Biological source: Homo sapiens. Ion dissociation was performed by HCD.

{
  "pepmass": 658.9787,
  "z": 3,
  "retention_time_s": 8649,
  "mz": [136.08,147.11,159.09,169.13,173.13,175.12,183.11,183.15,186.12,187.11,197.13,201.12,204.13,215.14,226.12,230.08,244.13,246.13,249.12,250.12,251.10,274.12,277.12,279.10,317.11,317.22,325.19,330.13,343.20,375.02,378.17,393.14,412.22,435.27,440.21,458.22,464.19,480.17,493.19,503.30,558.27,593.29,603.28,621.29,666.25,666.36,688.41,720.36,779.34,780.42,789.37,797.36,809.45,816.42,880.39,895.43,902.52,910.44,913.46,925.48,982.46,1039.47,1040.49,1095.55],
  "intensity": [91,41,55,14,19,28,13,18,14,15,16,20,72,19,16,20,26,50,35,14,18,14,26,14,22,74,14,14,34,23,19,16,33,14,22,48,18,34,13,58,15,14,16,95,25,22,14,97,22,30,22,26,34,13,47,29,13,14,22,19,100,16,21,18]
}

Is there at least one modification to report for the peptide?
Yes, as follows: carbamidomethylation on C7.

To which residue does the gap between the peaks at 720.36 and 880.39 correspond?
The gap is 160.03, which matches cysteine (C) with carbamidomethylation, residue mass 160.03.

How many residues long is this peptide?
Its length is 16 residues.

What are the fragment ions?
* 147.11 = y1 +K
* 204.13 = y2 +G
* 317.22 = y3 +L
* 503.30 = y4 +W
* 666.36 = y5 +Y
* 895.43 = y7 +DN
* 982.46 = y8 +S
* 1095.55 = y9 +I
* 244.13 = b2 +KD
* 343.20 = b3 +V
* 458.22 = b4 +D
* 621.29 = b5 +Y
* 720.36 = b6 +V
* 880.39 = b7 +C[Carbamidomethyl]
* 186.12 = y2-H2O
* 187.11 = y2-NH3
* 226.12 = b2-H2O
* 325.19 = b3-H2O
* 440.21 = b4-H2O
* 603.28 = b5-H2O
* 593.29 = a5
* 173.13 = internal-IS-CO
* 183.11 = internal-IS-H2O
* 201.12 = internal-IS
* 230.08 = internal-DN
* 246.13 = internal-C[Carbamidomethyl]I-CO
* 251.10 = internal-DY-CO
* 274.12 = internal-C[Carbamidomethyl]I
* 279.10 = internal-DY
* 317.11 = internal-SDN
* 330.13 = internal-DVD
* 378.17 = internal-VDY
* 393.14 = internal-DNY
* 464.19 = internal-NYW
* 480.17 = internal-SDNY
* 493.19 = internal-DVDY
* 136.08 = immonium Y
* 159.09 = immonium W

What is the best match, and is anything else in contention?
KDVDYVC[Carbamidomethyl]ISDNYWLGK
Estimated probability: 99%

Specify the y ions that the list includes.
y1, y2, y3, y4, y5, y7, y8 and y9.